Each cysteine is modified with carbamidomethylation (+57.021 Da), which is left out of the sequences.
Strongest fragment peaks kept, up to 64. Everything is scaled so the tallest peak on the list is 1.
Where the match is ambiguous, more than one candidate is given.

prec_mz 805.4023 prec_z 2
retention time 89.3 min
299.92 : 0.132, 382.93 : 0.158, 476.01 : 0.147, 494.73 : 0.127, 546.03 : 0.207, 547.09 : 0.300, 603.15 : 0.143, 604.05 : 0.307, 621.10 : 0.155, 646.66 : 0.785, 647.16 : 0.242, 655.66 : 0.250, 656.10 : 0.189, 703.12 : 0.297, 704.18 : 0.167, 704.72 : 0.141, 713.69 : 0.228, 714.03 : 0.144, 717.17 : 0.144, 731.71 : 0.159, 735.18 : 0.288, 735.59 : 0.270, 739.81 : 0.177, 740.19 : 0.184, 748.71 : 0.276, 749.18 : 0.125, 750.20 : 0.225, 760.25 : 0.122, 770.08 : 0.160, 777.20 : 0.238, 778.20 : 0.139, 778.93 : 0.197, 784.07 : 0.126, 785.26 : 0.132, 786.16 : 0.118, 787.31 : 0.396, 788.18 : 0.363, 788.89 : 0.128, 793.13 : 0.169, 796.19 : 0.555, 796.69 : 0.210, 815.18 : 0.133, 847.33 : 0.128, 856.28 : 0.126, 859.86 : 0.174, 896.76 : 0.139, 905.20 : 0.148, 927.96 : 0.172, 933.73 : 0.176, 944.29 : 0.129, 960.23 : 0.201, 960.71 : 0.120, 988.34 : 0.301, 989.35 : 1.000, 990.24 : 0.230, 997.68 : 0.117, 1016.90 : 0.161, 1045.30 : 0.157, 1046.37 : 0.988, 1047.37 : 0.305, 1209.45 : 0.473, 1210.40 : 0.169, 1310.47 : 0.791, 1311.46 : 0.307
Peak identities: y(4) at 476.01 | y(5) +A at 547.09 | y(7) +MV at 777.20 | y(9) +PD at 989.35 | y(10) +G at 1046.37 | y(11) +Y at 1209.45 | y(12) +T at 1310.47 | y(12)²⁺ at 655.66 | y(13)²⁺ +W at 748.71 | b(2) +IW at 299.92 | b(5) +TYG at 621.10 | y(7)-NH3 at 760.25 | b(5)-H2O at 603.15 | b(7)-H2O at 815.18 | b(9)-H2O at 1045.30 | precursor-H2O²⁺ at 796.19 | y(7) M+1 at 778.20 | y(9) M+1 at 990.24 | y(10) M+1 at 1047.37 | y(11) M+1 at 1210.40 | y(12) M+1 at 1311.46
Putative peptide: IWTYGPDMVASLTR, 99%
Molecular formula: C73H112N18O21S
Calculated mass: 1608.7970 Da
Explained intensity: 45%
Backbone bonds with an ion: 8 of 13
Neutral mass: 1608.790 Da
Order not fixed by the main ion series: P6-D7, M8-V9, S11-R14

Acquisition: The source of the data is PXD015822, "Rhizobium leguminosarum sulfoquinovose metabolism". Organism: Rhizobium cf. leguminosarum. Sample details: material: whole cell lysate; treatment: sulfoquinovose. The digesting enzyme was trypsin. MS/MS on LTQ Orbitrap Elite, fragmentation by CID. Fragments were measured at unit resolution, so match them within 0.5 m/z.